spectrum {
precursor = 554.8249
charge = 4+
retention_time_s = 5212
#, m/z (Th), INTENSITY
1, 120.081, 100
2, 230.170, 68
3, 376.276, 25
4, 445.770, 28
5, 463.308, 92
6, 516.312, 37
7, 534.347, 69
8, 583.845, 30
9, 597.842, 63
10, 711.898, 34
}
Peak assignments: 376.276 [y1]; 463.308 [y2]; 534.347 [y3]; 516.312 [b5++]; 597.842 [b6++]; 711.898 [b8++]; 120.081 [imm(F)]; 230.170 [whole tag]
Candidate sequences:
  (tmt)-K(tmt)DSELYLDLFASK(tmt)	0.99
Elemental formula: C94[13C]12H169N18[15N]3O29 | Calculated mass: 2215.2709 Da | Mass error: -0.2 ppm | Intensity explained: 89% | Taxon: Danio rerio | Measured neutral mass: 2215.270 Da

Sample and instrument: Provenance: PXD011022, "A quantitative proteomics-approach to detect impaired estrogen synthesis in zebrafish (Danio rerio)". This sample is of Danio rerio origin. The proteins had been digested by trypsin. What were the spectra measured on? Q Exactive.